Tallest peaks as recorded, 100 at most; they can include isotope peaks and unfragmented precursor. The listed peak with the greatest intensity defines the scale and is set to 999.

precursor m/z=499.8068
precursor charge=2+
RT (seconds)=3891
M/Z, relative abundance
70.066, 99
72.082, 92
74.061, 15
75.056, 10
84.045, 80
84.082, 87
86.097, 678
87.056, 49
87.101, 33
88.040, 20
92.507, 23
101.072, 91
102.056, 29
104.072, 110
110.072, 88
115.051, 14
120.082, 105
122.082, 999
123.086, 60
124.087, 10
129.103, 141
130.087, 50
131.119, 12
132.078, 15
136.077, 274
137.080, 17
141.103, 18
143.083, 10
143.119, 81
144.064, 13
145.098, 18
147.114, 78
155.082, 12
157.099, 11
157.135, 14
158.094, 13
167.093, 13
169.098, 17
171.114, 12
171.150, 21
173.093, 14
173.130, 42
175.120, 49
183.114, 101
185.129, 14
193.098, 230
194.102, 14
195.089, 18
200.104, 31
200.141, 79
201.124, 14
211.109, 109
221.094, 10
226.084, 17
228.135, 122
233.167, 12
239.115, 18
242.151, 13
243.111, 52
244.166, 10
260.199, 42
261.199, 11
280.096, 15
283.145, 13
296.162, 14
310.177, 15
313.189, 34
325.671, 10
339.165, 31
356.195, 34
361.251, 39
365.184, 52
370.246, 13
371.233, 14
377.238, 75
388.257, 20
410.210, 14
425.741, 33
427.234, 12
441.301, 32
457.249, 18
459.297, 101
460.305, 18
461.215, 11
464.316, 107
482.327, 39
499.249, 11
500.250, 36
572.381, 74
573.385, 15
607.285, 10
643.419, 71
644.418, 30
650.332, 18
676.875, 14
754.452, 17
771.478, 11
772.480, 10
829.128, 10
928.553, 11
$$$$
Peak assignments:
86.097  imm. L/I
129.103  y1-H2O
228.135  b2
211.109  b2-NH3
459.297  y4
101.072  imm. Q
84.082  imm. K-NH3
84.045  imm. Q-NH3
200.141  a2
147.114  y1
572.381  y5
643.419  y6
130.087  y1-NH3
87.056  imm. N
260.199  y2
313.189  QAL internal
356.195  b3
87.101  imm. L/I M+1
339.165  b3-NH3
644.418  y6 M+1
388.257  y3
460.305  y4 M+1
754.452  y7-NH3
573.385  y5 M+1
371.233  y3-NH3
410.210  b4-NH3
370.246  y3-H2O
427.234  b4
261.199  y2 M+1
771.478  y7
772.480  y7 M+1
Match: LNQALAQLK, near certain
PTMs: none; Formula: C44H79N13O13; Monoisotopic mass: 997.5920 Da; Precursor mass error: +7.0 ppm; Matched intensity: 38%; Backbone bonds with an ion: 7 of 8

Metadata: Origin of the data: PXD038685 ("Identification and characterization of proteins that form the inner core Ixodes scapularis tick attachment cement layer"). Species listed for the study: Ixodes scapularis and Oryctolagus cuniculus. The study identifies proteins forming the inner core layer of Ixodes scapularis attachment cement, aiming to find targets whose disruption would prevent tick feeding. Cement was isolated by laser-capture microdissection from cryosections of rabbit skin biopsies at sites where adult female ticks had been attached for 6 h or 24 h, and proteins were identified by LC-MS/MS, with unfed tick mouthparts used for comparison. Enzymatic digestion was performed using trypsin. Analysis was carried out on Q Exactive HF.